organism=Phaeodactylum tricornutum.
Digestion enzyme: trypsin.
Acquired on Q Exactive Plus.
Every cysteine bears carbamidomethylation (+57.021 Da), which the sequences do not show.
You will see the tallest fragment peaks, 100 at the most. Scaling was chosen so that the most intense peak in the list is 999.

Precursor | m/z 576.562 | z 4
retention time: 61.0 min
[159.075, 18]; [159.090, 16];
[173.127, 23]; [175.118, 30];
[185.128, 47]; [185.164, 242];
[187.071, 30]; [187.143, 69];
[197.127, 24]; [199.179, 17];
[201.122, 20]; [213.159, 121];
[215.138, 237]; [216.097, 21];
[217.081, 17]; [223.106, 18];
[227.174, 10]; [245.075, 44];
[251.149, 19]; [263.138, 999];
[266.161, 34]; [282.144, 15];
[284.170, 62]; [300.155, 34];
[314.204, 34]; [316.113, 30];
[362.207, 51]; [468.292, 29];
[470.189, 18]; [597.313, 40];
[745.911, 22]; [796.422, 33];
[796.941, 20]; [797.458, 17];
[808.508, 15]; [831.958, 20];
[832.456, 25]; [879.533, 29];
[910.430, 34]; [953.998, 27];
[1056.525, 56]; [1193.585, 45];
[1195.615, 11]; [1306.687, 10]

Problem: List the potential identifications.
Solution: IVLADEATALLHGSDSLEAIHK
Match confidence: 99%

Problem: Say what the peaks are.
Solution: 185.164 [a2], 213.159 [b2], 284.170 [y2], 1056.525 [y10], 1193.585 [y11], 266.161 [y2-H2O], 300.155 [int(LAD)], 796.422 [y15^2], 316.113 [int(ADE)], 468.292 [y4], 953.998 [b19^2], 832.456 [y16^2 13C], 745.911 [y14^2], 831.958 [y16^2], 797.458 [y7], 1306.687 [y12]